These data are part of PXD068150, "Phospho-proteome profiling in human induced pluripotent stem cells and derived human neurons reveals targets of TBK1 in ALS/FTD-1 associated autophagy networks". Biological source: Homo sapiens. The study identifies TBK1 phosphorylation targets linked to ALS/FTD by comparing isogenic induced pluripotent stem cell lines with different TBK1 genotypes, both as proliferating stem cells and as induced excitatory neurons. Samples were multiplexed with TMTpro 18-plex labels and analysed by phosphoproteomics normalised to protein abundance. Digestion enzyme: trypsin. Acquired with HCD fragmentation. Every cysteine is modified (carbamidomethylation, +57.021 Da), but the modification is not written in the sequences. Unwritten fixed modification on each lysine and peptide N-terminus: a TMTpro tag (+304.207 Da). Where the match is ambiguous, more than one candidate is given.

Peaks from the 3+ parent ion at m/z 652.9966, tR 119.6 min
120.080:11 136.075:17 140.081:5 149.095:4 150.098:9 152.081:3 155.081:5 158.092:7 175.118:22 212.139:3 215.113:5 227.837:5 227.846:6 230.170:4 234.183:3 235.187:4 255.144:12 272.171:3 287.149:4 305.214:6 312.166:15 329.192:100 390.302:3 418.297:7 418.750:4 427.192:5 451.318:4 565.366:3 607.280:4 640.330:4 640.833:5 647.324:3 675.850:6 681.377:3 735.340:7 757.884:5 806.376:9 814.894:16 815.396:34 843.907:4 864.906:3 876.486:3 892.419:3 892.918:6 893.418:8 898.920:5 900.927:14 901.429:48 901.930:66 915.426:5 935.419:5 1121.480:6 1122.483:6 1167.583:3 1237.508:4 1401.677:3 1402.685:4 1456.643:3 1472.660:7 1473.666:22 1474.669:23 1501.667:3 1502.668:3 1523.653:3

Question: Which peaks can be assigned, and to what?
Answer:
m/z 175.12: y1+ +R
m/z 272.17: y2+ +P
m/z 329.19: y3+ +G
m/z 607.28: y5+ +YD
m/z 735.34: y7+ +GA
m/z 806.38: y8+ +A
m/z 935.42: y9+ +E
m/z 1121.48: y11+ +GE
m/z 418.30: b1+ +I
m/z 565.37: b2+ +F
m/z 418.75: b4++ +RD
m/z 640.33: b9++
m/z 675.85: b10++ +A
m/z 814.89: b12++ +YD
m/z 158.09: y1-NH3+
m/z 255.14: y2-NH3+
m/z 312.17: y3-NH3+
m/z 427.19: y4-NH3+
m/z 876.49: b5-NH3+
m/z 390.30: a1+
m/z 647.32: parent-NH3+++
m/z 155.08: internal-GP
m/z 120.08: imm. F
m/z 136.08: imm. Y
m/z 305.21: whole tag
m/z 640.83: b9++ isotope
m/z 1122.48: y11+ isotope

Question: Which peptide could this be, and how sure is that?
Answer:
  IFRDGEEAGAYDGPR | 0.99